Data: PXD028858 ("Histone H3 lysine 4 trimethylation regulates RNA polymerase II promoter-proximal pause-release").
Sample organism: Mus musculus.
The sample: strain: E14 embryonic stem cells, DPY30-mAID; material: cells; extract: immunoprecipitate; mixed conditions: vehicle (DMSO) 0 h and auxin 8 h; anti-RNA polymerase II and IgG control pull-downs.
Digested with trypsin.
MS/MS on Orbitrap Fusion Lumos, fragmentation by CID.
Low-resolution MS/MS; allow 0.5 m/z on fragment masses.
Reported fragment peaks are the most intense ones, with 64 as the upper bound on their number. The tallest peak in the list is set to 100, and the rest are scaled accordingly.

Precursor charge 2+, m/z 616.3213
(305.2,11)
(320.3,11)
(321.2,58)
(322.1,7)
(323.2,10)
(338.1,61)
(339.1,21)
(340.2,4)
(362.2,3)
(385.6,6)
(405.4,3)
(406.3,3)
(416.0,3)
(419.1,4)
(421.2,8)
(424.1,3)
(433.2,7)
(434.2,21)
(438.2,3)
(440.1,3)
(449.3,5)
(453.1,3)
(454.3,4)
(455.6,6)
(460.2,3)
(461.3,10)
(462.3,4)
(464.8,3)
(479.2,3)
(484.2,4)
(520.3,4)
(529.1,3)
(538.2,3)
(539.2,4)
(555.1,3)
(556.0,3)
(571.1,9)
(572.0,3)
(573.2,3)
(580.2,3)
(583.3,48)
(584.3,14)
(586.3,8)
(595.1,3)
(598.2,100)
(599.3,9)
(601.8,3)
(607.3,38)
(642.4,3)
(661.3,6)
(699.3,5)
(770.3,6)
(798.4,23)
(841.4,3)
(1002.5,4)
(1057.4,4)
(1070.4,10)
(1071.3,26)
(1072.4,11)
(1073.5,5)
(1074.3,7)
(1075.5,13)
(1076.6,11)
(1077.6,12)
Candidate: [TMTpro]-EHGAAASER
Est. probability: 0.98
Mods: a TMTpro tag on the N-terminus
Chemical formula: C44[13C]7H83N15[15N]2O18
Calculated mass: 1230.6278 Da
Backbone bonds with an ion: 6 of 8
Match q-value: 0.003
Precursor neutral mass: 1230.628 Da
Marked peaks:
607.3	prec-H2O^2
798.4	y8
434.2	b1
571.1	b2
586.3	y6-H2O
770.3	b5
661.3	y7
699.3	b4
1057.4	b8
841.4	b6
572.0	b2+i